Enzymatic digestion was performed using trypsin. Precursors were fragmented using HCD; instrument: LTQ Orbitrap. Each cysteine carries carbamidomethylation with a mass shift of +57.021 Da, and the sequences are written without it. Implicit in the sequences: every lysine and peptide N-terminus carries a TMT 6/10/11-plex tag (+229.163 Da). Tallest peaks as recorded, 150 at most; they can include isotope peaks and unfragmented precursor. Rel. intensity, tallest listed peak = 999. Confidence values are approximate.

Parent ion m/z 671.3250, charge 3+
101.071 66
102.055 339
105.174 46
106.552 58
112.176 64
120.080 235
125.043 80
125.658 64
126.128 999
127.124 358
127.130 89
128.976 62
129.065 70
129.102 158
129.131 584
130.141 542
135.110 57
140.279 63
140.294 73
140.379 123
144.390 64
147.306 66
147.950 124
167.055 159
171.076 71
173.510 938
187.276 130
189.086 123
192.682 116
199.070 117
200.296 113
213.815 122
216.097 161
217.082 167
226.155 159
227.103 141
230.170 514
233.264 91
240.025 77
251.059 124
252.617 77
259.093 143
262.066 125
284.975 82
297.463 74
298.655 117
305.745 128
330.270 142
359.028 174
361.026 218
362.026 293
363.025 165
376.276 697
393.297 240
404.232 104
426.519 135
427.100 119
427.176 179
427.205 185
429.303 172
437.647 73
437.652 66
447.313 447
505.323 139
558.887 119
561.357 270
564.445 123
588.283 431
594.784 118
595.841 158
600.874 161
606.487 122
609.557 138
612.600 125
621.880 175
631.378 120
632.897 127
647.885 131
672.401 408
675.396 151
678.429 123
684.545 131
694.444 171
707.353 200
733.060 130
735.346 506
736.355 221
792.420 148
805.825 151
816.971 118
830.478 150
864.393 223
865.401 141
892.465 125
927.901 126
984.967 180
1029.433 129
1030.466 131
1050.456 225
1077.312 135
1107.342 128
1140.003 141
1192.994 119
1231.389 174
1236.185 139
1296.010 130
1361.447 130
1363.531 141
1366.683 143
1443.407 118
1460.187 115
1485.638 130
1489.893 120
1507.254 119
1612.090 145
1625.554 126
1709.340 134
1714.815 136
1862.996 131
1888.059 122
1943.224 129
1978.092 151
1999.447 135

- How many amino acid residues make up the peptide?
  It contains 15 residues.

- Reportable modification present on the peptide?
  Modifications to report: none.

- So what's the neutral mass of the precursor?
  2010.953 Da, i.e. (m/z − 1.00728) × 3.

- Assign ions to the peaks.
  376.28 y1+ +K, 447.31 y2+ +A, 561.36 y3+ +N, 675.40 y4+ +N, 588.28 b4+, 735.35 b5+ +F, 864.39 b6+ +E, 1050.46 b8+ +EG, 429.30 y2-H2O+, 707.35 a5+, 102.06 imm E, 120.08 imm F, 230.17 whole tag, 126.13 reporter ion, 127.12 reporter ion, 127.13 reporter ion, 129.13 reporter ion, 130.14 reporter ion, 736.36 b5+ M+1, 865.40 b6+ M+1

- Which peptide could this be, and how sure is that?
  - DGGEFEEGASENNAK: 99%

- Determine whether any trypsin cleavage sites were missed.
  No site was missed.

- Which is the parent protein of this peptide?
  17S U2 SnRNP complex component HTATSF1 (HTATSF1, O43719), residues 436 to 450.